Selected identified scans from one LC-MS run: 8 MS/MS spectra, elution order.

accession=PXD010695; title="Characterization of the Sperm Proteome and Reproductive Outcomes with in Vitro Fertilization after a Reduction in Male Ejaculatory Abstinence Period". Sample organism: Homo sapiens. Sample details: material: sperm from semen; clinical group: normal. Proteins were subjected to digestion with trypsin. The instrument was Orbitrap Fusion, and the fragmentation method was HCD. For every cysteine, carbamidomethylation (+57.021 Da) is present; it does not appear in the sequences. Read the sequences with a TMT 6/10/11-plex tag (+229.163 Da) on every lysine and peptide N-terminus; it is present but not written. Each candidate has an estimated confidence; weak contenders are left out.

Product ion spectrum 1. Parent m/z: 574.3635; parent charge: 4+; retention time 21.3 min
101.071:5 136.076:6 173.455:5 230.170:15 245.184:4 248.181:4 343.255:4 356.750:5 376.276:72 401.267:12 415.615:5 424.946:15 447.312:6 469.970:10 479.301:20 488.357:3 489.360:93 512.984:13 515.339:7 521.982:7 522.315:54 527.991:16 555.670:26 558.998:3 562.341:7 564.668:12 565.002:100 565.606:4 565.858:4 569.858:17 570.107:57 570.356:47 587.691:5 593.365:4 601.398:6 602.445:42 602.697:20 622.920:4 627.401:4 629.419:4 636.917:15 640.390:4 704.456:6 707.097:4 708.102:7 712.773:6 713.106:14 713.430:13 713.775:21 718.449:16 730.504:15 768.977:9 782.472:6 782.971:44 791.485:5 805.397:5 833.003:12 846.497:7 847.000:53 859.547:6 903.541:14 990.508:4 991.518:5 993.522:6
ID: KKQEAYEQLLK (very high, 99%)
Theoretical neutral mass: 2293.4181 Da; Mass error: +3.0 ppm; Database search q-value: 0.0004
Explained peaks:
101.071 5 imm. Q
136.076 6 imm. Y
173.455 5 ?
230.170 15 intact tag
245.184 4 y2++
248.181 4 ?
343.255 4 ?
356.750 5 ?
376.276 72 y1+
401.267 12 b4+++
415.615 5 ?
424.946 15 b5+++
447.312 6 ?
469.970 10 ?
479.301 20 b6+++
488.357 3 ?
489.360 93 y2+
512.984 13 ?
515.339 7 ?
521.982 7 ?
522.315 54 b7+++
527.991 16 ?
555.670 26 ?
558.998 3 ?
562.341 7 ?
564.668 12 ?
565.002 100 b8+++
565.606 4 ?
565.858 4 ?
569.858 17 prec-H2O++++
570.107 57 prec-NH3++++
570.356 47 prec-NH3++++ isotope
587.691 5 ?
593.365 4 ?
601.398 6 b4++
602.445 42 y3+
602.697 20 b9+++
622.920 4 ?
627.401 4 ?
629.419 4 ?
636.917 15 b5++
640.390 4 b10+++
704.456 6 ?
707.097 4 ?
708.102 7 ?
712.773 6 ?
713.106 14 ?
713.430 13 ?
713.775 21 ?
718.449 16 b6++
730.504 15 y4+
768.977 9 ?
782.472 6 ?
782.971 44 b7++
791.485 5 ?
805.397 5 ?
833.003 12 ?
846.497 7 ?
847.000 53 b8++
859.547 6 y5+
903.541 14 b9++
990.508 4 ?
991.518 5 ?
993.522 6 ?

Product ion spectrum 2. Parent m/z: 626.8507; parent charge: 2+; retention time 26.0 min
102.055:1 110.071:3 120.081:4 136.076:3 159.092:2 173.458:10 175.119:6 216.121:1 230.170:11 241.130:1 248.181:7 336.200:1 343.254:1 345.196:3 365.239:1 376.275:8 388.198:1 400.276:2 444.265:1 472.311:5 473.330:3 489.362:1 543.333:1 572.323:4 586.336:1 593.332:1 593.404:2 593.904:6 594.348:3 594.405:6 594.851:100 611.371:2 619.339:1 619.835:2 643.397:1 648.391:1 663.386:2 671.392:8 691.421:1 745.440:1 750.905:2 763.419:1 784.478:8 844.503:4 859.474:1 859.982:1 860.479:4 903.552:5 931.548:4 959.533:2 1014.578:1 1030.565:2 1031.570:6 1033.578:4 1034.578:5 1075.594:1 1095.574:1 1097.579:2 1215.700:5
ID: DVQVLFM[Oxidation]R (high, 90%)
Theoretical neutral mass: 1251.6848 Da; Mass error: +1.6 ppm; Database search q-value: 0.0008
Explained peaks:
102.055 1 ?
110.071 3 ?
120.081 4 imm. F
136.076 3 ?
159.092 2 ?
173.458 10 ?
175.119 6 y1+
216.121 1 ?
230.170 11 intact tag
241.130 1 ?
248.181 7 ?
336.200 1 ?
343.254 1 ?
345.196 3 b1+
365.239 1 ?
376.275 8 ?
388.198 1 ?
400.276 2 ?
444.265 1 b2+
472.311 5 ?
473.330 3 ?
489.362 1 ?
543.333 1 ?
572.323 4 b3+
586.336 1 ?
593.332 1 ?
593.404 2 ?
593.904 6 ?
594.348 3 ?
594.405 6 ?
594.851 100 prec-CH4SO++
611.371 2 ?
619.339 1 ?
619.835 2 ?
643.397 1 a4+
648.391 1 ?
663.386 2 ?
671.392 8 b4+
691.421 1 ?
745.440 1 y6-CH4SO+
750.905 2 ?
763.419 1 ?
784.478 8 b5+
844.503 4 y7-CH4SO+
859.474 1 ?
859.982 1 ?
860.479 4 ?
903.552 5 a6+
931.548 4 b6+
959.533 2 ?
1014.578 1 b7-CH4SO+
1030.565 2 ?
1031.570 6 ?
1033.578 4 ?
1034.578 5 ?
1075.594 1 ?
1095.574 1 ?
1097.579 2 ?
1215.700 5 ?

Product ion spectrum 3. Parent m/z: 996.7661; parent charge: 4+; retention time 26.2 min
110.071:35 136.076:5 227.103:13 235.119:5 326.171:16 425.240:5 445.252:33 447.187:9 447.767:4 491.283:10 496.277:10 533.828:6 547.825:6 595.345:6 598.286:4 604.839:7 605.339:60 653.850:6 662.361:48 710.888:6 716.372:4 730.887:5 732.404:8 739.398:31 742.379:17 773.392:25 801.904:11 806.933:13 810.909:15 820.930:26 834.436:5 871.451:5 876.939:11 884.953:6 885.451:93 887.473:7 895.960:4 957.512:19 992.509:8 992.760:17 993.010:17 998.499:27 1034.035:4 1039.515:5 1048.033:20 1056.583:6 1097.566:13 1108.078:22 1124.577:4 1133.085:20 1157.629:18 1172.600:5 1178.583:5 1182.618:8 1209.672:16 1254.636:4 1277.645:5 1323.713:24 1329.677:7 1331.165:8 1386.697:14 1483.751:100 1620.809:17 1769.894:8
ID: KCFSIDNPGYEPEVVAVHPGGDTVAIGGVDGNVR (very high, 99%)
Theoretical neutral mass: 3983.0253 Da; Mass error: +2.5 ppm; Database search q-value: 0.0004
Explained peaks:
110.071 35 imm. H
136.076 5 imm. Y
227.103 13 int(EP)
235.119 5 int(HP)
326.171 16 int(PEV)
425.240 5 int(PEVV)
445.252 33 y4+
447.187 9 int(PGYE)
447.767 4 b3++
491.283 10 b4++
496.277 10 int(PEVVA)
533.828 6 ?
547.825 6 b5++
595.345 6 int(PEVVAV)
598.286 4 ?
604.839 7 ?
605.339 60 b6++
653.850 6 b7-NH3++
662.361 48 b7++
710.888 6 b8++
716.372 4 y7+
730.887 5 b9-NH3++
732.404 8 ?
739.398 31 b9++
742.379 17 y16++
773.392 25 y8+
801.904 11 y17-H2O++
806.933 13 ?
810.909 15 y17++
820.930 26 b10++
834.436 5 b18+++
871.451 5 ?
876.939 11 b11-NH3++
884.953 6 ?
885.451 93 b11++
887.473 7 ?
895.960 4 y19++
957.512 19 y10+
992.509 8 prec-NH3++++
992.760 17 prec-NH3++++ isotope
993.010 17 prec-NH3++++ 2nd isotope
998.499 27 b13++
1034.035 4 ?
1039.515 5 b14-NH3++
1048.033 20 b14++
1056.583 6 y11+
1097.566 13 b15++
1108.078 22 y23++
1124.577 4 b16-NH3++
1133.085 20 b16++
1157.629 18 y12+
1172.600 5 y24++
1178.583 5 ?
1182.618 8 b17++
1209.672 16 b6+
1254.636 4 y13-H2O+
1277.645 5 ?
1323.713 24 b7+
1329.677 7 y14+
1331.165 8 y27++
1386.697 14 y15+
1483.751 100 y16+
1620.809 17 y17+
1769.894 8 b11+

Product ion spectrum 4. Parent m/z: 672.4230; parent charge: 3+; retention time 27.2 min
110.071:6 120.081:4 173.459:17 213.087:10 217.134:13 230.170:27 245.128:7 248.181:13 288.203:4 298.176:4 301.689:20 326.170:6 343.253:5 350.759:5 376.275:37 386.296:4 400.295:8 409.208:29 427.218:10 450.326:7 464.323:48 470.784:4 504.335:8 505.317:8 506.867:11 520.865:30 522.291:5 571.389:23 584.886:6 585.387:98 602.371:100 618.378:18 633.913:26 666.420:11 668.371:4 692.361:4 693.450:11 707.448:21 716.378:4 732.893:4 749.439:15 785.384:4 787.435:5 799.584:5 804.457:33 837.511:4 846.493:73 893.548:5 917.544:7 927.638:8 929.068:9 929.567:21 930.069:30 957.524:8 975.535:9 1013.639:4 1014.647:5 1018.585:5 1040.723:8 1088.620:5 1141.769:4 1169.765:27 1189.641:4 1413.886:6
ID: LKVQLEPFPEK (very high, 99%)
Theoretical neutral mass: 2014.2435 Da; Mass error: +1.8 ppm; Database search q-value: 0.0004
Explained peaks:
110.071 6 ?
120.081 4 imm. F
173.459 17 ?
213.087 10 ?
217.134 13 int(PF-CO)
230.170 27 intact tag
245.128 7 int(PF)
248.181 13 ?
288.203 4 ?
298.176 4 ?
301.689 20 y3++
326.170 6 ?
343.253 5 b1+
350.759 5 b2++
376.275 37 y1+
386.296 4 ?
400.295 8 b3++
409.208 29 ?
427.218 10 ?
450.326 7 ?
464.323 48 b4++
470.784 4 ?
504.335 8 ?
505.317 8 y2+
506.867 11 ?
520.865 30 b5++
522.291 5 ?
571.389 23 ?
584.886 6 ?
585.387 98 b6++
602.371 100 y3+
618.378 18 ?
633.913 26 b7++
666.420 11 prec-H2O+++
668.371 4 ?
692.361 4 ?
693.450 11 ?
707.448 21 b8++
716.378 4 ?
732.893 4 ?
749.439 15 y4+
785.384 4 ?
787.435 5 ?
799.584 5 b3+
804.457 33 ?
837.511 4 ?
846.493 73 y5+
893.548 5 ?
917.544 7 ?
927.638 8 b4+
929.068 9 ?
929.567 21 ?
930.069 30 ?
957.524 8 y6-H2O+
975.535 9 y6+
1013.639 4 ?
1014.647 5 ?
1018.585 5 ?
1040.723 8 b5+
1088.620 5 y7+
1141.769 4 a6+
1169.765 27 b6+
1189.641 4 ?
1413.886 6 b8+

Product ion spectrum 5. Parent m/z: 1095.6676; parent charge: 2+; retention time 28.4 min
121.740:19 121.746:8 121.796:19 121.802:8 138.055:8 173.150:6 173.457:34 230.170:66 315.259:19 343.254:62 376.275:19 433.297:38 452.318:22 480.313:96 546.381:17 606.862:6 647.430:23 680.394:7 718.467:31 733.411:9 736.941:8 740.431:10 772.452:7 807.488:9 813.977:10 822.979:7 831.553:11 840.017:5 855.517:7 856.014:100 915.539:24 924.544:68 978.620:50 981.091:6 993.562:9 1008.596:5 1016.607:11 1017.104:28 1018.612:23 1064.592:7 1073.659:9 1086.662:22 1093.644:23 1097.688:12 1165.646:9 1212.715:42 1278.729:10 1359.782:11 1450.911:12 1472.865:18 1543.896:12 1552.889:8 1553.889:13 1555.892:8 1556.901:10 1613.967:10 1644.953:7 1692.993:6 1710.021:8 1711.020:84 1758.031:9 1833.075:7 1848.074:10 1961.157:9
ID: LHPYKDFIATLGK (very high, 99%)
Theoretical neutral mass: 2189.3181 Da; Mass error: +1.2 ppm; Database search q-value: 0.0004
Explained peaks:
121.740 19 ?
121.746 8 ?
121.796 19 ?
121.802 8 ?
138.055 8 ?
173.150 6 ?
173.457 34 ?
230.170 66 intact tag
315.259 19 a1+
343.254 62 b1+
376.275 19 y1+
433.297 38 y2+
452.318 22 a2+
480.313 96 b2+
546.381 17 y3+
606.862 6 b6++
647.430 23 y4+
680.394 7 b7++
718.467 31 y5+
733.411 9 int(PYKD)
736.941 8 b8++
740.431 10 b4+
772.452 7 b9++
807.488 9 y10++
813.977 10 b10-H2O++
822.979 7 b10++
831.553 11 y6+
840.017 5 ?
855.517 7 ?
856.014 100 y11++
915.539 24 y12-H2O++
924.544 68 y12++
978.620 50 y7+
981.091 6 ?
993.562 9 int(PYKDFI)
1008.596 5 ?
1016.607 11 ?
1017.104 28 ?
1018.612 23 ?
1064.592 7 ?
1073.659 9 ?
1086.662 22 prec-H2O++
1093.644 23 y8+
1097.688 12 b5+
1165.646 9 ?
1212.715 42 b6+
1278.729 10 ?
1359.782 11 b7+
1450.911 12 y9+
1472.865 18 b8+
1543.896 12 b9+
1552.889 8 ?
1553.889 13 ?
1555.892 8 ?
1556.901 10 ?
1613.967 10 y10+
1644.953 7 b10+
1692.993 6 ?
1710.021 8 ?
1711.020 84 y11+
1758.031 9 b11+
1833.075 7 ?
1848.074 10 y12+
1961.157 9 ?

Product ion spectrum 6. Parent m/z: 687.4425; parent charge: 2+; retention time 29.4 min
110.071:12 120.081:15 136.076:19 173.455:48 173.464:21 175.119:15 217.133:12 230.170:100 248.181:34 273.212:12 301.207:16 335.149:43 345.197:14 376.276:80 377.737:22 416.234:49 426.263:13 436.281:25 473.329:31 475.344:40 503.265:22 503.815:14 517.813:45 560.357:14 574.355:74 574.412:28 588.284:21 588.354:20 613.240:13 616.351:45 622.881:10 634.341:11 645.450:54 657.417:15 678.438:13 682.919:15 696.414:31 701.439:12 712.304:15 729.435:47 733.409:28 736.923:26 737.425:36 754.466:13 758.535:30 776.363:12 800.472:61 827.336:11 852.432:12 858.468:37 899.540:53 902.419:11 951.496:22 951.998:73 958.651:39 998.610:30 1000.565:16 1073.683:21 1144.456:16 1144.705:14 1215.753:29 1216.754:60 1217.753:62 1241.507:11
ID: ADSLLAVVK (very high, 99%)
Theoretical neutral mass: 1372.8695 Da; Mass error: +0.7 ppm; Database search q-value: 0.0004
Explained peaks:
110.071 12 ?
120.081 15 ?
136.076 19 ?
173.455 48 ?
173.464 21 ?
175.119 15 ?
217.133 12 ?
230.170 100 intact tag
248.181 34 ?
273.212 12 a1+
301.207 16 b1+
335.149 43 ?
345.197 14 ?
376.276 80 y1+
377.737 22 ?
416.234 49 b2+
426.263 13 ?
436.281 25 ?
473.329 31 ?
475.344 40 y2+
503.265 22 b3+
503.815 14 ?
517.813 45 ?
560.357 14 ?
574.355 74 ?
574.412 28 y3+
588.284 21 ?
588.354 20 a4+
613.240 13 ?
616.351 45 b4+
622.881 10 ?
634.341 11 ?
645.450 54 y4+
657.417 15 ?
678.438 13 prec-H2O++
682.919 15 ?
696.414 31 ?
701.439 12 a5+
712.304 15 ?
729.435 47 b5+
733.409 28 ?
736.923 26 ?
737.425 36 ?
754.466 13 ?
758.535 30 y5+
776.363 12 ?
800.472 61 b6+
827.336 11 ?
852.432 12 ?
858.468 37 ?
899.540 53 b7+
902.419 11 ?
951.496 22 ?
951.998 73 ?
958.651 39 y7+
998.610 30 b8+
1000.565 16 ?
1073.683 21 y8+
1144.456 16 ?
1144.705 14 ?
1215.753 29 ?
1216.754 60 ?
1217.753 62 ?
1241.507 11 ?

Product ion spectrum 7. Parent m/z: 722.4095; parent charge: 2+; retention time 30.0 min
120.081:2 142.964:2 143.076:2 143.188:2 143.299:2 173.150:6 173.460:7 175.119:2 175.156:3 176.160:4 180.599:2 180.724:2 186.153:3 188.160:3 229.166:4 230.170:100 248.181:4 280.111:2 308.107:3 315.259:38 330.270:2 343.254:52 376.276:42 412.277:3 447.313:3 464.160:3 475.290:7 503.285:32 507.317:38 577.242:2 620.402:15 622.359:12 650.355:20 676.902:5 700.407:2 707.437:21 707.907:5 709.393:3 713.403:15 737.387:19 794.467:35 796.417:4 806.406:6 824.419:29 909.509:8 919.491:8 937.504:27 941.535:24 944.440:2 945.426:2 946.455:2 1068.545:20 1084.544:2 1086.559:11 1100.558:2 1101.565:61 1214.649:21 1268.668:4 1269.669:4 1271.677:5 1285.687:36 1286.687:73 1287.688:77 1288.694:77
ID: ICFSSIMK (very high, 99%)
Theoretical neutral mass: 1442.8031 Da; Mass error: +0.9 ppm; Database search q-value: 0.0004
Explained peaks:
120.081 2 imm. F
142.964 2 ?
143.076 2 ?
143.188 2 ?
143.299 2 ?
173.150 6 ?
173.460 7 ?
175.119 2 ?
175.156 3 ?
176.160 4 ?
180.599 2 ?
180.724 2 ?
186.153 3 ?
188.160 3 ?
229.166 4 ?
230.170 100 intact tag
248.181 4 ?
280.111 2 int(CF-CO)
308.107 3 int(CF)
315.259 38 a1+
330.270 2 ?
343.254 52 b1+
376.276 42 y1+
412.277 3 ?
447.313 3 ?
464.160 3 ?
475.290 7 a2+
503.285 32 b2+
507.317 38 y2+
577.242 2 ?
620.402 15 y3+
622.359 12 a3+
650.355 20 b3+
676.902 5 ?
700.407 2 ?
707.437 21 y4+
707.907 5 ?
709.393 3 a4+
713.403 15 prec-H2O++
737.387 19 b4+
794.467 35 y5+
796.417 4 ?
806.406 6 b5-H2O+
824.419 29 b5+
909.509 8 a6+
919.491 8 b6-H2O+
937.504 27 b6+
941.535 24 y6+
944.440 2 ?
945.426 2 ?
946.455 2 ?
1068.545 20 b7+
1084.544 2 y7-NH3+
1086.559 11 ?
1100.558 2 ?
1101.565 61 y7+
1214.649 21 ?
1268.668 4 ?
1269.669 4 ?
1271.677 5 ?
1285.687 36 ?
1286.687 73 ?
1287.688 77 ?
1288.694 77 ?

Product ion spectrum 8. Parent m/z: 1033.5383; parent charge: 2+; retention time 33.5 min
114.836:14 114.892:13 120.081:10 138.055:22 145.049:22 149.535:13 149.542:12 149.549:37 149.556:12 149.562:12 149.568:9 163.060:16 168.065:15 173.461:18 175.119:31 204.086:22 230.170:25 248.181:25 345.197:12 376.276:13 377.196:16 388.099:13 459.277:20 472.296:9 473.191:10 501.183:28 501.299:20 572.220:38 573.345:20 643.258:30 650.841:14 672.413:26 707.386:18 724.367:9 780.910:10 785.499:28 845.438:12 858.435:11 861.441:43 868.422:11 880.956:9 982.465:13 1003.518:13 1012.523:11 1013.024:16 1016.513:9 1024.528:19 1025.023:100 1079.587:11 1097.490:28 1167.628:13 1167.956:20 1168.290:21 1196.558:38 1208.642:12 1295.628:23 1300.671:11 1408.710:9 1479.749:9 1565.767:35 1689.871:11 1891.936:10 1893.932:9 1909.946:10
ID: DRPMEESLLLFEAMR (very high, 99%)
Theoretical neutral mass: 2065.0539 Da; Mass error: +3.9 ppm; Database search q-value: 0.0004
Explained peaks:
114.836 14 ?
114.892 13 ?
120.081 10 imm. F
138.055 22 ?
145.049 22 ?
149.535 13 ?
149.542 12 ?
149.549 37 ?
149.556 12 ?
149.562 12 ?
149.568 9 ?
163.060 16 ?
168.065 15 ?
173.461 18 ?
175.119 31 y1+
204.086 22 ?
230.170 25 intact tag
248.181 25 ?
345.197 12 b1+
376.276 13 ?
377.196 16 y3+
388.099 13 ?
459.277 20 ?
472.296 9 ?
473.191 10 ?
501.183 28 ?
501.299 20 b2+
572.220 38 ?
573.345 20 ?
643.258 30 ?
650.841 14 b9++
672.413 26 ?
707.386 18 b10++
724.367 9 ?
780.910 10 b11++
785.499 28 ?
845.438 12 b12++
858.435 11 b5+
861.441 43 y14++
868.422 11 ?
880.956 9 b13++
982.465 13 ?
1003.518 13 ?
1012.523 11 ?
1013.024 16 ?
1016.513 9 ?
1024.528 19 prec-H2O++
1025.023 100 prec-NH3++
1079.587 11 y9+
1097.490 28 ?
1167.628 13 ?
1167.956 20 ?
1168.290 21 ?
1196.558 38 ?
1208.642 12 y10+
1295.628 23 ?
1300.671 11 b9+
1408.710 9 ?
1479.749 9 ?
1565.767 35 y13+
1689.871 11 b12+
1891.936 10 b14+
1893.932 9 ?
1909.946 10 ?